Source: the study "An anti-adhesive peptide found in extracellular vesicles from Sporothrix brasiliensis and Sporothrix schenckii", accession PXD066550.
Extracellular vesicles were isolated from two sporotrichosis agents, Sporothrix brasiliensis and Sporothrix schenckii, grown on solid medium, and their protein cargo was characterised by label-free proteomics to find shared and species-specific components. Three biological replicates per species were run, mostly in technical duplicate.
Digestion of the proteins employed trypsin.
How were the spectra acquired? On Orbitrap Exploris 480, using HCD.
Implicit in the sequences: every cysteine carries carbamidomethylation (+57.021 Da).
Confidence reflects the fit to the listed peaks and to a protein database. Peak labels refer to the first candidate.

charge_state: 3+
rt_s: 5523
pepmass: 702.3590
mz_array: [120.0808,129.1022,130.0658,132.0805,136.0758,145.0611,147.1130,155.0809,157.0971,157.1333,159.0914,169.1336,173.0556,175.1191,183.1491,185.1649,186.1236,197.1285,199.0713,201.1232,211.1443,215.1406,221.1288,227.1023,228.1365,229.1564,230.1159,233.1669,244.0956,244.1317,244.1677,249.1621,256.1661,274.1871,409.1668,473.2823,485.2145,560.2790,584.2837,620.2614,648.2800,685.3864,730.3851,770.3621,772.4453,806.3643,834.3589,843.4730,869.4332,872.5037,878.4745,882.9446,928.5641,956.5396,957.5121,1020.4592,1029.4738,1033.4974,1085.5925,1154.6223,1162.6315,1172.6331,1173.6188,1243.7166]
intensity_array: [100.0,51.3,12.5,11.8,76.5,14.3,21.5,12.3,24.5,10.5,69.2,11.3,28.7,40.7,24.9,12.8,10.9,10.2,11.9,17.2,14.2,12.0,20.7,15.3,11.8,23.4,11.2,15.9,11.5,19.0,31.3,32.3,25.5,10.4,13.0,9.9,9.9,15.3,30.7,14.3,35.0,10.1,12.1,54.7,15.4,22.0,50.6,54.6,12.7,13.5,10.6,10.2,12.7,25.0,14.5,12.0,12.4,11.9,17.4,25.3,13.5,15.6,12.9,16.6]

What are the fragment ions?
175.1191 → y(1)+
485.2145 → y(3)+
648.2800 → y(4)+
834.3589 → y(5)+
1020.4592 → y(7)+
772.4453 → b(6)+
843.4730 → b(7)+
956.5396 → b(8)+
1085.5925 → b(9)+
1172.6331 → b(10)+
584.2837 → y(4)-CH4SO+
770.3621 → y(5)-CH4SO+
409.1668 → y(5)-NH3++
869.4332 → y(6)-CH4SO+
1154.6223 → b(10)-H2O+
249.1621 → a(2)+
928.5641 → a(8)+
136.0758 → Imm-Y
159.0914 → Imm-W

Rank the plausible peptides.
YILRPEAIESVWYM(ox)YR
Estimated confidence: 0.99